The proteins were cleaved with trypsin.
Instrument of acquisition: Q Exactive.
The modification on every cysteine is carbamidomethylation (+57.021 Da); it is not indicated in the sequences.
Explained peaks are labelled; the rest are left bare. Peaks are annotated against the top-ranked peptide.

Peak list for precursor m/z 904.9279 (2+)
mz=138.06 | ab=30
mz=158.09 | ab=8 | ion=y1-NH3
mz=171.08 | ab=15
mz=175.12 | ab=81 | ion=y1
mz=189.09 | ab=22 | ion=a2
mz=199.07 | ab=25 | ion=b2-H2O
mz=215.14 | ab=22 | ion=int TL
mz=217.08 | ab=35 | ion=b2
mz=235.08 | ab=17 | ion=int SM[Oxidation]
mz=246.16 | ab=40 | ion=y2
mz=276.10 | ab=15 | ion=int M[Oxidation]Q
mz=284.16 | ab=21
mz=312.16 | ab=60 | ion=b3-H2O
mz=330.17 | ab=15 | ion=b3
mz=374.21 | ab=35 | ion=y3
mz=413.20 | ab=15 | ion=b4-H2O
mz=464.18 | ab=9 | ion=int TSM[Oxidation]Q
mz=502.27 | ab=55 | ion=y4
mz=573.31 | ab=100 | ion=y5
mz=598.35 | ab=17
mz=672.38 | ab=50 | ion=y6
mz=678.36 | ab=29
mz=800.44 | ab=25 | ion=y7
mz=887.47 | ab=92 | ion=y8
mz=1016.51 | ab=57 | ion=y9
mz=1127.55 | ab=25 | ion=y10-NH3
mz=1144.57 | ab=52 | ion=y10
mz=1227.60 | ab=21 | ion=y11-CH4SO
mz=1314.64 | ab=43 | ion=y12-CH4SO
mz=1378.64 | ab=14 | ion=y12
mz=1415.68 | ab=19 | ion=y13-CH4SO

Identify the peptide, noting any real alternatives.
DTLTSM[Oxidation]QESQVAQQAR (confidence 0.99)